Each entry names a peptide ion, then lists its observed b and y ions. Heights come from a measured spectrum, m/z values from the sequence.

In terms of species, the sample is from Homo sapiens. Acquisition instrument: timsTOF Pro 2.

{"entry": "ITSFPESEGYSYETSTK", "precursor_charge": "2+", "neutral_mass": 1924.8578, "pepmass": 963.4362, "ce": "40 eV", "ms2": {"215.139": [24, "b2"],"248.160": [18, "y2"],"302.171": [24, "b3"],"335.193": [39, "y3"],"436.240": [50, "y4"],"449.239": [73, "b4"],"546.292": [18, "b5"],"565.283": [26, "y5"],"675.335": [17, "b6"],"728.346": [54, "y6"],"762.367": [25, "b7"],"815.378": [66, "y7"],"891.409": [16, "b8"],"948.431": [21, "b9"],"978.441": [26, "y8"],"1035.463": [100, "y9"],"1111.494": [15, "b10"],"1164.505": [41, "y10"],"1198.526": [16, "b11"],"1251.538": [22, "y11"],"1361.590": [21, "b12"],"1380.580": [26, "y12"],"1477.633": [90, "y13"],"1490.632": [11, "b13"],"1678.712": [10, "b15"]}}

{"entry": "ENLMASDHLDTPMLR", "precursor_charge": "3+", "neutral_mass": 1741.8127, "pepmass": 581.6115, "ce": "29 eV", "ms2": {"244.093": [15, "b2"],"288.203": [18, "y2"],"357.177": [14, "b3"],"419.243": [11, "y3"],"488.217": [17, "b4"],"491.761": [15, "y8(2+)"],"516.296": [25, "y4"],"549.274": [12, "y9(2+)"],"592.790": [28, "y10(2+)"],"617.344": [5, "y5"],"628.309": [100, "y11(2+)"],"693.829": [68, "y12(2+)"],"732.371": [29, "y6"],"750.371": [32, "y13(2+)"],"807.392": [17, "y14(2+)"],"845.455": [7, "y7"],"982.514": [9, "y8"],"1097.541": [2, "y9"],"1126.483": [5, "b10"],"1184.573": [13, "y10"],"1227.531": [5, "b11"]}}

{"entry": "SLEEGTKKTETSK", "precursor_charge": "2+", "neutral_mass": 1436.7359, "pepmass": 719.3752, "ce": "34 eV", "ms2": {"335.193": [90, "y3"],"693.378": [100, "y6"],"873.468": [31, "b8"],"979.542": [50, "y9"],"1103.558": [33, "b10"],"1108.584": [64, "y10"],"1237.627": [47, "y11"]}}

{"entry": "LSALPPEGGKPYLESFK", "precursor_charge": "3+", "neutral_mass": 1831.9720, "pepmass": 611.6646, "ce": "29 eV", "ms2": {"272.160": [10, "b3"],"294.181": [1, "y2"],"381.213": [7, "y3"],"385.245": [4, "b4"],"510.256": [4, "y4"],"623.340": [7, "y5"],"676.348": [8, "y12(2+)"],"708.393": [5, "b7"],"724.875": [100, "y13(2+)"],"726.890": [6, "b14(2+)"],"781.417": [11, "y14(2+)"],"786.403": [5, "y6"],"816.935": [11, "y15(2+)"],"860.451": [9, "y16(2+)"],"883.456": [1, "y7"],"1125.594": [5, "y10"],"1351.689": [6, "y12"],"1448.742": [6, "y13"]}}

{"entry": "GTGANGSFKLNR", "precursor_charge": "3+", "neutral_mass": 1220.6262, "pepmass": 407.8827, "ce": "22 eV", "ms2": {"402.246": [45, "y3"],"411.235": [83, "y7(2+)"],"468.257": [53, "y8(2+)"],"503.775": [40, "y9(2+)"],"524.265": [26, "b11(2+)"],"530.341": [29, "y4"],"532.286": [100, "y10(2+)"],"677.409": [49, "y5"],"764.441": [41, "y6"],"821.463": [21, "y7"],"935.506": [27, "y8"]}}

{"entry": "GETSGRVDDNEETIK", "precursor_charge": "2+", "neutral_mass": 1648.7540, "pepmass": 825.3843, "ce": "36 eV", "ms2": {"361.245": [42, "y3"],"733.373": [89, "y6"],"848.400": [91, "y7"],"917.396": [51, "b9"],"1031.439": [49, "b10"],"1160.481": [100, "b11"],"1503.656": [49, "b14"]}}

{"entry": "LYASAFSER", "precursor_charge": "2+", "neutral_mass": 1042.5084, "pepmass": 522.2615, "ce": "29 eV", "ms2": {"277.155": [16, "b2"],"304.162": [2, "y2"],"348.192": [5, "b3"],"391.194": [5, "y3"],"435.224": [5, "b4"],"506.261": [7, "b5"],"538.262": [21, "y4"],"609.299": [7, "y5"],"653.329": [8, "b6"],"696.331": [44, "y6"],"767.368": [100, "y7"],"930.432": [21, "y8"]}}

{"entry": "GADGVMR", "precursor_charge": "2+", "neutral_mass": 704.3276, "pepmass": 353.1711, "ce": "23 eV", "ms2": {"244.093": [24, "b3"],"306.159": [21, "y2"],"405.228": [27, "y3"],"462.249": [57, "y4"],"531.223": [23, "b6"],"577.276": [100, "y5"],"648.313": [12, "y6"]}}